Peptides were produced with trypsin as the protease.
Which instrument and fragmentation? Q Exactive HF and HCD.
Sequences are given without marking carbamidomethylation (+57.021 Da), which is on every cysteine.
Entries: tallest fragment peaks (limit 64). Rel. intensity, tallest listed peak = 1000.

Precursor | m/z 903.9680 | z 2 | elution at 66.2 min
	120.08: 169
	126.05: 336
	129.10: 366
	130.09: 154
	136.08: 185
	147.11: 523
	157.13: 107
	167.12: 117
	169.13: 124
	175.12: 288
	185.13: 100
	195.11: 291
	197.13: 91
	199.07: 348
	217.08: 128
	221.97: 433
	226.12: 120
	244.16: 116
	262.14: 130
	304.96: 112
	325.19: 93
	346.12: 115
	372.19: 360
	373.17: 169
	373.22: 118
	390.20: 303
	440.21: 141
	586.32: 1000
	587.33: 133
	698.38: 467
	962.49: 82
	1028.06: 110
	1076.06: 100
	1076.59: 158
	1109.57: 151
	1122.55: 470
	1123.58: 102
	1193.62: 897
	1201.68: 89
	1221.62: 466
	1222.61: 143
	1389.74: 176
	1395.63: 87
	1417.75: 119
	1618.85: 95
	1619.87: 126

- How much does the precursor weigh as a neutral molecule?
  1805.921 Da [(m/z − 1.00728) × 2].

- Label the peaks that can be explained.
  120.08 is Imm-F, 129.10 is y1-18, 130.09 is y1-17, 136.08 is Imm-Y, 147.11 is y1, 169.13 is int VP-28, 197.13 is int VP, 262.14 is y2, 325.19 is int PVQ, 372.19 is y3-18, 373.17 is y3-17, 390.20 is y3, 440.21 is int PVQD, 586.32 is y5, 698.38 is b6, 962.49 is y8, 1122.55 is b9, 1193.62 is a10, 1221.62 is b10

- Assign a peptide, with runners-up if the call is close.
  #1 VRDVLDFYNVPVQDK	0.99

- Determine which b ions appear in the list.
  b6, b9 and b10.

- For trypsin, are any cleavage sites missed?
  missed=1; after R2.

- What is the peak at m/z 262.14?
  The ion y2 gives the peak at m/z 262.14; it corresponds to the last 2 residues (DK), charge 1+.

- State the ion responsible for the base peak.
  Ion: y5. m/z: 586.32. Corresponds to the last 5 residues (PVQDK), charge 1+.